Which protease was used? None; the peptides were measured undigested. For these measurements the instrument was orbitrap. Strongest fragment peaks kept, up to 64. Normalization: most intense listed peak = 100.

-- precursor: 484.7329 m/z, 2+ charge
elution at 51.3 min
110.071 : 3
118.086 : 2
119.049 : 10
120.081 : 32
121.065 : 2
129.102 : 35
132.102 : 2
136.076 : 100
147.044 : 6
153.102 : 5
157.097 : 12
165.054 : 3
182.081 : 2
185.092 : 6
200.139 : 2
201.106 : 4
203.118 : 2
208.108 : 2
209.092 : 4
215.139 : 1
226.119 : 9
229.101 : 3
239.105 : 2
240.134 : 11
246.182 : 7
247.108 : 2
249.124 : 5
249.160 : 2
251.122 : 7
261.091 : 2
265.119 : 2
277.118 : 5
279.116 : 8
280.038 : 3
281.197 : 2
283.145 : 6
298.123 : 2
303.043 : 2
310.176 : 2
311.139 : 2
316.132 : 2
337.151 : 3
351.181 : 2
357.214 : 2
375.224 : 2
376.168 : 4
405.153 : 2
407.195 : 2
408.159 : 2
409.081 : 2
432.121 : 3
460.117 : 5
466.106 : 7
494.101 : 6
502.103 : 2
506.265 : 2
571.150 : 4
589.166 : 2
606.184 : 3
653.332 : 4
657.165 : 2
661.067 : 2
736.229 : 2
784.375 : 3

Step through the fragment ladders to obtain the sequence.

The uncharged mass of the precursor at m/z 484.7329 (2+) is 967.451 Da.

Here is the y series, read from the C-terminus and starting from water plus a proton (19.018):
y1 118.086: +99.068 = V
y2 246.182: +128.096 = K
y3 375.224: +129.042 = E
y4 506.265: +131.041 = M
y5 653.332: +147.067 = F
y6 784.375: +131.043 = M
From the last y ion to the intact peptide (MH+): 184.08 = a mass that would fit P + S

With a proton (1.007) as the starting point, the b ladder from the N-terminus reads:
b2 185.092: +184.085 = a mass that would fit P + S
b3 316.132: +131.040 = M

From these steps alone: <gap 184.085>MFMEKV.

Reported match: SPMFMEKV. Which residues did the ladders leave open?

184.085: SP, 184.085 by calculation
Total: 967.451 Da calculated, 967.451 Da from the precursor.

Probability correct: 0.99
Interpreted peaks: 120.081 = imm F; 157.097 = a2; 246.182 = y2; 185.092 = b2; 653.332 = y5; 784.375 = y6; 357.214 = y3-H2O; 118.086 = y1; 375.224 = y3; 506.265 = y4; 316.132 = b3; 298.123 = b3-H2O